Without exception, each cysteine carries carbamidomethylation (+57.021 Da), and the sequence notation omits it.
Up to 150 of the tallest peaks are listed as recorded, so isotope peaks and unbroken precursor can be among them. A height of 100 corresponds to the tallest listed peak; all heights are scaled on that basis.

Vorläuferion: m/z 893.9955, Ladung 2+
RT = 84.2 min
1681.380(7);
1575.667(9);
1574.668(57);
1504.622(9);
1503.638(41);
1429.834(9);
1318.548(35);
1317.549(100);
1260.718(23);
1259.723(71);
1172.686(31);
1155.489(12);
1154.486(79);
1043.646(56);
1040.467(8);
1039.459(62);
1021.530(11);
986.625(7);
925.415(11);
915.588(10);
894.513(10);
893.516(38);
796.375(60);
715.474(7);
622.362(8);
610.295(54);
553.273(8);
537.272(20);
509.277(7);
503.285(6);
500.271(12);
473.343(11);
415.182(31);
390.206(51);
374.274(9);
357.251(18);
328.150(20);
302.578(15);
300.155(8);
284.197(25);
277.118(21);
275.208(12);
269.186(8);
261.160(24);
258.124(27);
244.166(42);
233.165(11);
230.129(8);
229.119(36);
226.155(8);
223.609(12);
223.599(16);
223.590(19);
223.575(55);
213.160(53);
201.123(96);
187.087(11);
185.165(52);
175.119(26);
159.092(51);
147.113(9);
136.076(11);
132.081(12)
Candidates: {"DIEGLSEGASIIEVVKK": 0.99}
Precursor error: +2.3 ppm
Intensity explained: 26%
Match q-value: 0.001
From protein: Malic enzyme (KK1_021310, A0A151UCK1)
Location: 391-407
Taxon: Cajanus cajan
Neutral mass: 1785.976 Da
Ion assignments:
y1	147.113
a2	201.123
b2	229.119
y2	275.208
IEG internal	300.155
y3-NH3	357.251
y3	374.274
b4	415.182
y4	473.343
y6	715.474
y8	915.588
y9	986.625
y10	1043.646
y11	1172.686
y12	1259.723
y12 iso1	1260.718
y14	1429.834
Looks chimeric with: VIAWYDNEWGYSQR, 2+, precursor 893.91. Ions: y1 175.119, b2 213.160, b3 284.197, y4 553.273, y5 610.295, y6 796.375, y7 925.415, y8 1039.459, y9 1154.486, y10 1317.549, y11 1503.638, y12 1574.668

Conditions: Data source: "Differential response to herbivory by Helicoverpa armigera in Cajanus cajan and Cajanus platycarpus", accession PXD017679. The biological material was derived from Cajanus cajan. The sample: material: leaf. Digestion was done with trypsin. Spectra were acquired on Q Exactive HF.